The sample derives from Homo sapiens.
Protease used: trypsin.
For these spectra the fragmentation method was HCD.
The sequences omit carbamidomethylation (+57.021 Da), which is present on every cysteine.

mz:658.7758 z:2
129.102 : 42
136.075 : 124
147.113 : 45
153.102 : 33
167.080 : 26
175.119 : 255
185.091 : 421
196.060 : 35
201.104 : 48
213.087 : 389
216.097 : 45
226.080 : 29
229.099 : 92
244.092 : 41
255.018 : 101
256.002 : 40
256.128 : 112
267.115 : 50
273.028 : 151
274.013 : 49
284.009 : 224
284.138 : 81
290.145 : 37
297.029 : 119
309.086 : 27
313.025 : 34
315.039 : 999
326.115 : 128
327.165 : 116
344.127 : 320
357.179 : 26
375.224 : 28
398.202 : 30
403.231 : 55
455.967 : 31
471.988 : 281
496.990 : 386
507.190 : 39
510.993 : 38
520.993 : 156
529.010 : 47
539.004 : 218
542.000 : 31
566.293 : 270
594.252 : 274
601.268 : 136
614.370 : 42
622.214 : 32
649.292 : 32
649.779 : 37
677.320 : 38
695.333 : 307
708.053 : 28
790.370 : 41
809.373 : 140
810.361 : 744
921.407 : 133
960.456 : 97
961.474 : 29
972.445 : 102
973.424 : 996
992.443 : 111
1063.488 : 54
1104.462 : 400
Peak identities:
175.119 y1 +R
290.145 y2 +D
403.231 y3 +L
566.293 y4 +Y
695.333 y5 +E
810.361 y6 +N[+0.9840]
973.424 y7 +Y
1104.462 y8 +M
601.268 y9(2+) +P
213.087 b2 +DP
344.127 b3 +M
507.190 b4 +Y
622.214 b5 +N[+0.9840]
677.320 y5-H2O
326.115 b3-H2O
185.091 a2
201.104 internal-PM-CO
229.099 internal-PM
136.075 immonium Y
Possible identities: {"DPMYN[+0.9840]EYLDR": "confident"}
Modified residues: deamidation on N5
Formula: C57H81N13O21S
Error: -1.5 ppm
Bond coverage: 9 of 9
Observed mass: 1315.537 Da
Stretches of unproven order: none